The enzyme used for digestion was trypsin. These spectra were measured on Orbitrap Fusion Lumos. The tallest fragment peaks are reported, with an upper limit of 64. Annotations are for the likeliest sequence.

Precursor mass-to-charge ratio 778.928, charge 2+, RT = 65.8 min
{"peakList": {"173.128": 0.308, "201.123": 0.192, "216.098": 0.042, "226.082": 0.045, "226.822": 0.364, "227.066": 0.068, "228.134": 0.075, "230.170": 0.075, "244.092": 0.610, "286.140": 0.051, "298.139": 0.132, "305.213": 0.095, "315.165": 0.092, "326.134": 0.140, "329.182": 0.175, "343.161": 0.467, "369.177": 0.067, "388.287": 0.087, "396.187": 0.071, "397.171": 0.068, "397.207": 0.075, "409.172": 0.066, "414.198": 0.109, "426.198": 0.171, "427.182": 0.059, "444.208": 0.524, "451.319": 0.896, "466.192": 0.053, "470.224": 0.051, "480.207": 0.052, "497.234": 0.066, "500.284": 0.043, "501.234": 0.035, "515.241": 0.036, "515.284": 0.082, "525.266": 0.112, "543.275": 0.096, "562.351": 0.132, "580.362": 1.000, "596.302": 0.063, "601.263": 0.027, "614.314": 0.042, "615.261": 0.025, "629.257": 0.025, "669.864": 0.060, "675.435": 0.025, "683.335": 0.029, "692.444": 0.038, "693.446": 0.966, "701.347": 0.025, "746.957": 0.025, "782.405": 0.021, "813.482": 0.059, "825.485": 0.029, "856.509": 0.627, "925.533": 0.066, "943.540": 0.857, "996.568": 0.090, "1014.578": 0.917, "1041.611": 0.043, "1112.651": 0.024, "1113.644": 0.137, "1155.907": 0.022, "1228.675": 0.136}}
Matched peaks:
  173.128 a2
  201.123 b2
  216.098 int(QD-28)
  228.134 int(VQ)
  244.092 int(QD)
  286.140 int(DVA)
  305.213 tag ion
  329.182 b3
  343.161 int(VQD)
  414.198 int(QDVA)
  426.198 b4-18
  427.182 b4-17
  444.208 b4
  451.319 y1
  515.284 a5
  525.266 b5-18
  543.275 b5
  562.351 y2-18
  580.362 y2
  596.302 b6-18
  614.314 b6
  669.864 y9-18(2+)
  675.435 y3-18
  683.335 b7-18
  693.446 y3
  701.347 b7
  856.509 y4
  925.533 y5-18
  943.540 y5
  996.568 y6-18
  1014.578 y6
  1113.644 y7
  1228.675 y8
Best hit: TVQDVASYLEK[+304.2071] 99%
Mods: a TMTpro tag on K11; Chemical formula: C63[13C]7H114N14[15N]2O23; Calculated monoisotopic mass: 1555.8418 Da; Intensity explained: 82%; Cleavages seen: 9 of 10; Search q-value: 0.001; Protein: Acyl carrier protein (acpP, Q6MLJ8); Protein positions: 64-74; Taxon: Bdellovibrio bacteriovorus; Observed mass: 1555.841 Da